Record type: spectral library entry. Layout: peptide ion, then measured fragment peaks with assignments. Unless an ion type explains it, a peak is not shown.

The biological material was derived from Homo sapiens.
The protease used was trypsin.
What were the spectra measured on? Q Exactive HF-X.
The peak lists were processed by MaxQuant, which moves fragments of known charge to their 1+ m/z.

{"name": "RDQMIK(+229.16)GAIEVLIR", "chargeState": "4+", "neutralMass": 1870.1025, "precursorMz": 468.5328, "ms2": [[101.071, 4, "immonium Q"], [102.055, 10, "immonium E"], [104.053, 13, "immonium M"], [112.087, 3, "immonium R-NH3"], [158.093, 6, "y1-NH3"], [175.120, 41, "y1"], [185.166, 4, "internal-VL-CO"], [199.181, 10, "internal-LI-CO"], [201.124, 7, "internal-EV-CO"], [213.161, 4, "internal-VL"], [227.176, 5, "internal-LI"], [229.119, 8, "internal-EV"], [230.171, 37, "cleaved tag"], [243.135, 7, "internal-IE"], [271.177, 13, "y2-NH3"], [272.136, 11, "b2"], [288.204, 21, "y2"], [342.204, 6, "internal-IEV"], [372.200, 4, "a3"], [384.262, 5, "y3-NH3"], [400.195, 36, "b3"], [401.288, 37, "y3"], [415.288, 7, "internal-K(+229.16)G"], [486.325, 5, "internal-K(+229.16)GA"], [500.357, 43, "y4"], [503.241, 17, "a4"], [514.209, 4, "b4-NH3"], [531.236, 47, "b4"], [611.390, 11, "y5-H2O"], [629.400, 46, "y5"], [742.485, 10, "y6"], [870.545, 4, "y8"], [973.584, 9, "a6"], [1001.579, 21, "b6"], [1030.606, 19, "a7"], [1041.574, 7, "b7-NH3"], [1058.601, 99, "b7"], [1101.643, 100, "a8"], [1112.614, 4, "b8-NH3"], [1129.638, 76, "b8"], [1214.728, 20, "a9"], [1227.803, 18, "y9"], [1242.723, 17, "b9"], [1343.771, 13, "a10"], [1371.767, 18, "b10"]]}
ID confidence: high

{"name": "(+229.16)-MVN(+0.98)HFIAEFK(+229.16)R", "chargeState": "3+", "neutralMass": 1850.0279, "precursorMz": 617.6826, "ms2": [[102.055, 4, "immonium E"], [110.072, 65, "immonium H"], [120.081, 33, "immonium F"], [158.093, 5, "y1-NH3"], [175.119, 30, "y1"], [230.171, 100, "cleaved tag"], [257.140, 4, "internal-HF-CO"], [285.135, 6, "internal-HF"], [333.217, 6, "a1"], [361.212, 14, "b1"], [460.280, 6, "b2"], [575.307, 62, "b3"], [662.423, 4, "y3-NH3"], [679.447, 8, "y3"], [684.372, 18, "a4"], [712.366, 62, "b4"], [859.435, 15, "b5"], [862.500, 8, "y5-NH3"], [879.528, 14, "y5"], [975.586, 4, "y6-NH3"], [992.612, 6, "y6"], [993.617, 7, "y6 isotope"], [1139.681, 11, "y7"], [1276.740, 30, "y8"], [1391.764, 4, "y9"], [1490.839, 4, "y10"]]}
ID confidence: high